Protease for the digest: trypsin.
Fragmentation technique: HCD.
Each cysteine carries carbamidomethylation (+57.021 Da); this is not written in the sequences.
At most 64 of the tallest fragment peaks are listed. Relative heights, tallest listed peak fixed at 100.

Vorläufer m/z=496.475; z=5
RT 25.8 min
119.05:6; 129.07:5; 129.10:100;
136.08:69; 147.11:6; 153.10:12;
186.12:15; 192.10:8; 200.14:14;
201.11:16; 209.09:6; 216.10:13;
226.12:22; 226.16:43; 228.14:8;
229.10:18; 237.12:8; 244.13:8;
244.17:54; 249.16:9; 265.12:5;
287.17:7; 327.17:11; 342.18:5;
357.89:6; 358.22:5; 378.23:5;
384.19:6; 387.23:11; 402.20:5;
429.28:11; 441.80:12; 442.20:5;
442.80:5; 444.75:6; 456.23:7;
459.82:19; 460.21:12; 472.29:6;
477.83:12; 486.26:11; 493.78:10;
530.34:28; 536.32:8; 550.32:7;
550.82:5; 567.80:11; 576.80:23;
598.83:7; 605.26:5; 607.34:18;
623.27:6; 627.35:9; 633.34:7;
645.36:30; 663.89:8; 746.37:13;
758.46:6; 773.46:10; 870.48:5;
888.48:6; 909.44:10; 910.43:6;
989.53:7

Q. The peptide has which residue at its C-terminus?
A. Residue: lysine (K).

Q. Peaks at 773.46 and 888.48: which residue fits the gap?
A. Delta = 115.02; match: aspartate (D) (residue mass 115.03).

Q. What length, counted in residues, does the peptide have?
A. The peptide has 22 residues.

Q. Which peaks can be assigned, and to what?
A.
129.10: y1-18
136.08: imm. Y
244.17: y2
226.16: y2-18
645.36: y6
530.34: y5
576.80: y10^2
229.10: int(PM)
607.34: b11^2
201.11: int(PM-28)
186.12: int(GK)
216.10: b2
460.21: int(TDKD)
429.28: y4
327.17: b3-17
567.80: y10-18^2
387.23: y7^2
486.26: y9-18^2
493.78: b9^2
773.46: y7
627.35: y6-18
663.89: b12^2
228.14: b4-17^2
244.13: int(DK)
237.12: int(YT-28)
287.17: b5^2
598.83: b11-17^2
633.34: y11^2
550.32: b10^2
989.53: y9
456.23: int(PMIN)
147.11: y1
758.46: b7
472.29: b4
888.48: y8
444.75: y8^2
265.12: int(YT)
378.23: y7-18^2

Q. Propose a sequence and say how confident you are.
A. TNKKTGKPMINLYTDKDTGKPK
Probability: 0.99

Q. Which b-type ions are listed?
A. b2, b4, b5, b7, b9, b10, b11 and b12.

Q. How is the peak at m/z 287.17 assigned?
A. m/z 287.17 corresponds to b5^2, i.e. the first 5 residues (TNKKT), charge 2+.

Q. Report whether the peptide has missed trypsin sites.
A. Cleavage was missed after K3, K4 and K16, for a total of 3.